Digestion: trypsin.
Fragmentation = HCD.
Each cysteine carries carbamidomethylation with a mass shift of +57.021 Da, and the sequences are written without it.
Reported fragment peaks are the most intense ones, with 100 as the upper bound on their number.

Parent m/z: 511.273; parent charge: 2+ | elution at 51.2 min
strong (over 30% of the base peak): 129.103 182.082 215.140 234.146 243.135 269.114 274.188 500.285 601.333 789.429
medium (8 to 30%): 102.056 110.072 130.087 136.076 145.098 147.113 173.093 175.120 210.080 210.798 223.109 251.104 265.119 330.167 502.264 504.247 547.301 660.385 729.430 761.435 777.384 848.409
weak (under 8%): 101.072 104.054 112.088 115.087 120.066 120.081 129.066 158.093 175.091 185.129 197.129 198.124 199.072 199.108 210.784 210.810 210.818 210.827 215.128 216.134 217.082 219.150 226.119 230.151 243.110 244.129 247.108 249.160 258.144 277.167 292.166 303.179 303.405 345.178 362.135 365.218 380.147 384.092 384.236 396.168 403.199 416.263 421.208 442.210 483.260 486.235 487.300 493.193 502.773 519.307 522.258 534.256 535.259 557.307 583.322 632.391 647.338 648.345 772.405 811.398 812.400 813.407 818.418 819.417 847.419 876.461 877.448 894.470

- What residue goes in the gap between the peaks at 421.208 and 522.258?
  The gap amounts to 101.050; the matching residue is threonine (T) at residue mass 101.048.

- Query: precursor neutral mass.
  Taking the proton mass 1.00728 off the m/z and then multiplying by 2 gives 1020.531 Da.

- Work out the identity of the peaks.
  102.06 → a1
112.09 → immonium R-NH3
136.08 → immonium Y
158.09 → y1-NH3
175.12 → y1
265.12 → a2
274.19 → y2
292.17 → y5-H2O++
365.22 → y6++
403.20 → b3-H2O
421.21 → b3
483.26 → y4-NH3
500.29 → y4
502.26 → precursor-H2O++
504.25 → b4-H2O
522.26 → b4
583.32 → y5-H2O
601.33 → y5
729.43 → y6
847.42 → b7

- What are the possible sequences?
  1. EYKTPEVR (confidence 98%)
Likely interfering peptide: RVQYLESK [z=2] - y1 147.11, y2 234.15, b3 384.24, b4 547.30, b5 660.39, b6 789.43, b7 876.46